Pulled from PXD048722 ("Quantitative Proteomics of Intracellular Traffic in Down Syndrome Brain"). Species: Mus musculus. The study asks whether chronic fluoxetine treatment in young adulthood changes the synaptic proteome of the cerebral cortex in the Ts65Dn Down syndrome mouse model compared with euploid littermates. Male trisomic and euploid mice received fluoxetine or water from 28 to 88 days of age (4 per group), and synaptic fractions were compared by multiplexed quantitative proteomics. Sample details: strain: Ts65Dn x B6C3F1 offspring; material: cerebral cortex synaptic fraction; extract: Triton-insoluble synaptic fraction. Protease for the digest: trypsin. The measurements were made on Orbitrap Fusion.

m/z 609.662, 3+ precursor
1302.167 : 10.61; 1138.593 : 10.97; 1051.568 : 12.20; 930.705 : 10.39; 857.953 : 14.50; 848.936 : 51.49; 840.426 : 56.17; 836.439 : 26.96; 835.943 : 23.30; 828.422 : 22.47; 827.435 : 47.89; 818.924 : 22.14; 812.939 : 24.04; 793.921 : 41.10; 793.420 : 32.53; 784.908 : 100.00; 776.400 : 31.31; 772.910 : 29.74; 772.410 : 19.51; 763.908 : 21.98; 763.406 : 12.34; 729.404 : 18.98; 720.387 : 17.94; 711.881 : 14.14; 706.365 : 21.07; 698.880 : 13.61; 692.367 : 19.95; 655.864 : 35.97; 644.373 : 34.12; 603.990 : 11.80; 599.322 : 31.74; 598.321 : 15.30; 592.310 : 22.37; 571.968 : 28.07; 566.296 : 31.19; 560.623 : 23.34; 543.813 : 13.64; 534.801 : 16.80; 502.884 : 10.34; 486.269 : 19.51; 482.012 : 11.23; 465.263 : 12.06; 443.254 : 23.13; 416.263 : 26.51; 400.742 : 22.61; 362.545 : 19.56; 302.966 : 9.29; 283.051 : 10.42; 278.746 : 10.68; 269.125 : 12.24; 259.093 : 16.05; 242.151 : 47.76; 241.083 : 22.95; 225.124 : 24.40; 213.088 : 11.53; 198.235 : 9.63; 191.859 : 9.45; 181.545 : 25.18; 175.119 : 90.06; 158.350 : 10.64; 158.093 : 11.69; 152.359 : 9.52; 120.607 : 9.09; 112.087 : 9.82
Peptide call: LQEELERERVELQR, probable
Molecular formula: C76H131N25O27 | Theoretical neutral mass: 1825.9646 Da | Source protein: Protein bassoon (Bsn, O88737) | Protein's organism: Mus musculus | Order not shown by the fragments: E4-R7, V10-E11, L12-Q13
Annotation:
m/z 175.119: y1+
m/z 416.263: y3+
m/z 644.373: y5+
m/z 400.742: y6++
m/z 465.263: y7++
m/z 486.269: y11+++
m/z 793.420: y12++
m/z 571.968: y13+++
m/z 242.151: b2+
m/z 592.310: b9++
m/z 706.365: b11++
m/z 158.093: y1-NH3+
m/z 534.801: y8-NH3++
m/z 599.322: y9-NH3++
m/z 655.864: y10-NH3++
m/z 720.387: y11-NH3++
m/z 784.908: y12-NH3++
m/z 848.936: y13-NH3++
m/z 225.124: b2-NH3+
m/z 603.990: p-NH3+++
m/z 241.083: int EE-H2O
m/z 259.093: int EE
m/z 112.087: immonium R-NH3
m/z 793.921: y12++ 13C